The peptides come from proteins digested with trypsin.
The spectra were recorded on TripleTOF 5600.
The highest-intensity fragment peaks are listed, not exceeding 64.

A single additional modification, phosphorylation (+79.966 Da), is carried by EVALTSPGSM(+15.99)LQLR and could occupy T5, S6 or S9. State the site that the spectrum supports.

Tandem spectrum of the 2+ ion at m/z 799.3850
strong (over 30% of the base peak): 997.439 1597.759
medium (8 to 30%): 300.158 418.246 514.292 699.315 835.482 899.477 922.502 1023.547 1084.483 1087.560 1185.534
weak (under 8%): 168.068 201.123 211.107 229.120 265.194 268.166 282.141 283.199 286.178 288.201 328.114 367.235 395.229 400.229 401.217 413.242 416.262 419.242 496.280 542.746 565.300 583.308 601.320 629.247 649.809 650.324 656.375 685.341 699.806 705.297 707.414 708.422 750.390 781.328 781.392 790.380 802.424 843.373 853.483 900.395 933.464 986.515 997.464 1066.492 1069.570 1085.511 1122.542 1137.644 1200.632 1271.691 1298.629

Modified at S9: EVALTSPGS(+79.97)M(+15.99)LQLR. Ion(s) b6 at 601.320, y7 at 900.395 and y8 at 997.464: match for S9, no match for S6. Ion(s) b5 at 514.292, b6 at 601.320 and y9 at 1084.483: match for S9, no match for T5.

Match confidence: 99%
Assignments: 288.201 y2 +LR | 416.262 y3 +Q | 843.373 y6 +S(+79.97)M(+15.99)L | 900.395 y7 +G | 997.464 y8 +P | 1084.483 y9 +S | 542.746 y9^2 | 1185.534 y10 +T | 1298.629 y11 +L | 649.809 y11^2 | 685.341 y12^2 +A | 229.120 b2 +EV | 300.158 b3 +A | 413.242 b4 +L | 514.292 b5 +T | 601.320 b6 +S | 802.424 y7-H3PO4 | 899.477 y8-H3PO4 | 986.515 y9-H3PO4 | 1066.492 y9-H2O | 1087.560 y10-H3PO4 | 1200.632 y11-H3PO4 | 1271.691 y12-H3PO4 | 211.107 b2-H2O | 282.141 b3-H2O | 395.229 b4-H2O | 496.280 b5-H2O | 583.308 b6-H2O | 201.123 a2 | 750.390 precursor-H3PO4^2 | 790.380 precursor-H2O^2 | 1597.759 precursor | 268.166 ALT-H2O internal | 286.178 ALT internal